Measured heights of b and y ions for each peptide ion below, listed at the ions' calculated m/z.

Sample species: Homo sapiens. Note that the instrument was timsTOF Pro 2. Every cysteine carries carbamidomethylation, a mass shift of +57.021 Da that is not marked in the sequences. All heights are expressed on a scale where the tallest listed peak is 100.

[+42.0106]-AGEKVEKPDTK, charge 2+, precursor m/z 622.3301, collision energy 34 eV
248.160 100 y2+
300.119 68 b3+
460.240 56 y4+
527.282 44 b5+
588.335 34 y5+
717.378 46 y6+
816.446 19 y7+
1097.547 59 b10+
1130.605 36 y10+

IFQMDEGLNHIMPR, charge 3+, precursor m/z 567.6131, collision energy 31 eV
261.160 9 b2+
272.172 47 y2+
384.203 24 y6++
389.218 11 b3+
403.212 100 y3+
469.255 22 y8++
516.296 12 y4+
533.777 20 y9++
653.355 61 y5+
656.810 29 y11++
720.840 37 y12++
767.398 41 y6+
937.504 10 y8+
1066.546 57 y9+
1181.573 45 y10+
1312.614 42 y11+

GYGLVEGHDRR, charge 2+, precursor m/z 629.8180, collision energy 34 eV
278.114 37 b3+
331.220 55 y2+
391.198 10 b4+
446.247 100 y3+
490.266 20 b5+
619.309 19 b6+
640.327 58 y5+
676.330 31 b7+
769.370 54 y6+
868.438 20 y7+
928.416 36 b9+

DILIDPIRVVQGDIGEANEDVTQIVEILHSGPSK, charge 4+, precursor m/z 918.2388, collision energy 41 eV
229.118 72 b2+
342.202 100 b3+
388.219 23 y4+
468.779 34 b8++
475.251 33 y5+
518.313 55 b9++
533.798 40 y10++
570.313 45 b5+
612.310 9 y6+
631.877 8 b11++
667.366 31 b6+
704.893 8 y13++
717.901 47 b13++
725.394 9 y7+
754.428 19 y14++
780.450 9 b7+
967.521 11 y9+
969.002 32 y18++
1033.524 29 y19++
1035.620 17 b9+
1062.034 17 y20++
1066.589 35 y10+
1118.576 31 y21++
1134.688 17 b10+
1179.673 19 y11+
1204.601 11 y23++
1246.137 9 b23++
1262.747 17 b11+
1307.732 9 y12+
1408.779 31 y13+
1434.795 10 b13+
1622.875 8 y15+